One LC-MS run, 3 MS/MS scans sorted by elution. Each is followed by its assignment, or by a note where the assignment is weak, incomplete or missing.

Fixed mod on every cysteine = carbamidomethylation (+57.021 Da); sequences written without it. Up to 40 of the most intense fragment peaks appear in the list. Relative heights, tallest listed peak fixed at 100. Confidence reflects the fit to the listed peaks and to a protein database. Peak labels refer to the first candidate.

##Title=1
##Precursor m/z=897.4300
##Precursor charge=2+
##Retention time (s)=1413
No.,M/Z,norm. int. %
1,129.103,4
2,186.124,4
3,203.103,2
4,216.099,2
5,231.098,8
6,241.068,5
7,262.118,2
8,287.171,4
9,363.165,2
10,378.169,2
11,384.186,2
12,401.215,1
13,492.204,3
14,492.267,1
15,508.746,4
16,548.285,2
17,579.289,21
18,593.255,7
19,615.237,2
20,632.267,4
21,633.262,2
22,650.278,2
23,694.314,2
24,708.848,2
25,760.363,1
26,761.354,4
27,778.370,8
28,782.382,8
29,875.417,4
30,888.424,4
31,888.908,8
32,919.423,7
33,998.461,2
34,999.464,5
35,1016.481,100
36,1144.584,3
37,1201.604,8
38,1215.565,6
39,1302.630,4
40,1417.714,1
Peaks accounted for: 186.124: internal GK; 203.103: a2+; 216.099: internal NT; 231.098: b2+; 262.118: internal FN; 287.171: internal TGK; 363.165: internal FNT; 378.169: b3+; 401.215: internal NTGK; 492.204: b4+; 508.746: y9++; 579.289: y5+; 593.255: b5+; 632.267: b6-H2O+; 633.262: b6-NH3+; 650.278: b6+; 694.314: y6+; 708.848: y13++; 760.363: b7-H2O+; 761.354: b7-NH3+; 778.370: b7+; 782.382: y14++; 875.417: b8+; 888.424: p-H2O++; 888.908: p-NH3++; 919.423: y8+; 998.461: y9-H2O+; 999.464: y9-NH3+; 1016.481: y9+; 1144.584: y10+; 1201.604: y11+; 1215.565: b11+; 1302.630: y12+
Peptide: TEFNTGKPPQDSPYGR [0.99]
Modifications: none | Calculated monoisotopic mass: 1792.8380 Da | Cleavages seen: 9 of 15 | Protein: Phytanoyl-CoA hydroxylase-interacting protein-like (PHYHIPL, Q96FC7) | Protein positions: 234-249 | Precursor neutral mass: 1792.845 Da

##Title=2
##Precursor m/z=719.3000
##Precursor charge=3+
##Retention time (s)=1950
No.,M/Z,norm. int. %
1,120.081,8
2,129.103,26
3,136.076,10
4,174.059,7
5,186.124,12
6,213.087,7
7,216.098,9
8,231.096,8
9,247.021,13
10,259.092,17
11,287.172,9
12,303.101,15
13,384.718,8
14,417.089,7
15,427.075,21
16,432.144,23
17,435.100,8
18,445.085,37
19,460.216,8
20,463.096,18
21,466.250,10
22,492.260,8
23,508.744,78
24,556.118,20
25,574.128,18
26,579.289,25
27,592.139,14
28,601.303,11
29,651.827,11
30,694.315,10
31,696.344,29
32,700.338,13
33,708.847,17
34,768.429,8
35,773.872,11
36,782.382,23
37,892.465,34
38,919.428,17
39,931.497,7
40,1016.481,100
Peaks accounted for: 120.081: Imm-F; 136.076: Imm-Y; 460.216: y8++; 492.260: y4+; 508.744: y9++; 579.289: y5+; 694.315: y6+; 919.428: y8+; 1016.481: y9+
Peptide: SCNTEFN(deam)TGQPPQDSPYGR [0.35]; alternatively SCN(deam)TEFNTGQPPQDSPYGR [0.35]; alternatively SCNTEFNTGQ(deam)PPQDSPYGR [0.15]
Positional isomers that this scan does not fully resolve.
Protein: Phytanoyl-CoA hydroxylase-interacting protein (PHYHIP, Q92561) | Protein positions: 185-203 | Precursor neutral mass: 2154.878 Da

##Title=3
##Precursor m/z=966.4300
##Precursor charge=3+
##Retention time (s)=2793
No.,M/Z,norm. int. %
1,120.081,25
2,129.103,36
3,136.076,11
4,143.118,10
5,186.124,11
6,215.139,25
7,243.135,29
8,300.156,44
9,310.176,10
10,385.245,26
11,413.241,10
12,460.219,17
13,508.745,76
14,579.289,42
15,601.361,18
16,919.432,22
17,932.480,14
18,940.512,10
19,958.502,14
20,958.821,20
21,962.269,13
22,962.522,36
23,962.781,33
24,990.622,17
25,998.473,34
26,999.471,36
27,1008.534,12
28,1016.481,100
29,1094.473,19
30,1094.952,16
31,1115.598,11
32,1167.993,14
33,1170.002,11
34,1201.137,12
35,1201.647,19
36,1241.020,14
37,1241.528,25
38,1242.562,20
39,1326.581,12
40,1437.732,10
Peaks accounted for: 120.081: Imm-F; 136.076: Imm-Y; 460.219: y8++; 508.745: y9++; 579.289: y5+; 919.432: y8+; 998.473: y9-H2O+; 999.471: y9-H2O+ 13C; 1016.481: y9+
Peptide: (ac)-LHGVFFSCNTEFNTGQPPQDSPYGR [0.60]
Precursor neutral mass: 2896.268 Da

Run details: organism=Homo sapiens. Dissociation method: HCD.